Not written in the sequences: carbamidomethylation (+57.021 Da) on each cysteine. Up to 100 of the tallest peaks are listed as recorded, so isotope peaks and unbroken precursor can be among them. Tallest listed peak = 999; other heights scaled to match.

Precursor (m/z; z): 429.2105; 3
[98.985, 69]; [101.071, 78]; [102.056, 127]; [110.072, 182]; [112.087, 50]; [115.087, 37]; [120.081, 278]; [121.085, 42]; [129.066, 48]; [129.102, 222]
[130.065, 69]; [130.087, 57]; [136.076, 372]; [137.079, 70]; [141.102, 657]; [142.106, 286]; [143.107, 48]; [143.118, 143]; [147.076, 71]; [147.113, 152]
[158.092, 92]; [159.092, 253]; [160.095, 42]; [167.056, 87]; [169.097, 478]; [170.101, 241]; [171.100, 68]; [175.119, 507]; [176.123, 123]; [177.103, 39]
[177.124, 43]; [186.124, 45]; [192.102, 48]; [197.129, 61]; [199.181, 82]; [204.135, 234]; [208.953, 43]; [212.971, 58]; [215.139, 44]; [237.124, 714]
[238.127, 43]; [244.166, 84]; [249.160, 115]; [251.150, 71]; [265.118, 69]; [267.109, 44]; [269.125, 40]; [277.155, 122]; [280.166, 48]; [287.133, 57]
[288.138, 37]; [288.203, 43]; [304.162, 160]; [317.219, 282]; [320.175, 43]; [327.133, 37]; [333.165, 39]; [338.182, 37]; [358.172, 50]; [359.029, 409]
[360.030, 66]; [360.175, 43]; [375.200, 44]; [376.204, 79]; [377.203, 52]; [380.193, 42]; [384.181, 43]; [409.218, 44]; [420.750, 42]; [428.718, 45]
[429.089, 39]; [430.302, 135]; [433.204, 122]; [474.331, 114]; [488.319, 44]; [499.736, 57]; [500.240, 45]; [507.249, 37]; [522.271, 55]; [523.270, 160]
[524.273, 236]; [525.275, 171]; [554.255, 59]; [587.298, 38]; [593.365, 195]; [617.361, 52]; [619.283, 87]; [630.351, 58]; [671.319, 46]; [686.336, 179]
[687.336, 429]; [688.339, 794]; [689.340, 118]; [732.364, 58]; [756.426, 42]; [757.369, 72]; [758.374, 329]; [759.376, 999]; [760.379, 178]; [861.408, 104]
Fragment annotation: y1 +R (175.12); y2 +E (304.16); y3 +E (433.20); y4 +W (619.28); y5 +L (732.36); y6 +E (861.41); y7²⁺ +H (499.74); b5 (554.26); y1-NH3 (158.09); y2-NH3 (287.13); y5-NH3²⁺ (358.17); a2 (147.08); immonium E (102.06); immonium H (110.07); immonium R-NH3 (112.09); immonium W (159.09); immonium W iso1 (160.10); y1 iso1 (176.12); y7²⁺ iso1 (500.24)
Best hit: SSLHELWEER (near certain, 99%)
Share of listed intensity explained: 16% | Cleavages seen: 7 of 9 | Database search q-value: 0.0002 | Residues the ladder does not order: S1-L3

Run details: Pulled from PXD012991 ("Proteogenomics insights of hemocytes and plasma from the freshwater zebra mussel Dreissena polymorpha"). The biological material was derived from Dreissena polymorpha. Proteolytic enzyme: trypsin. The instrument in this experiment was Q Exactive.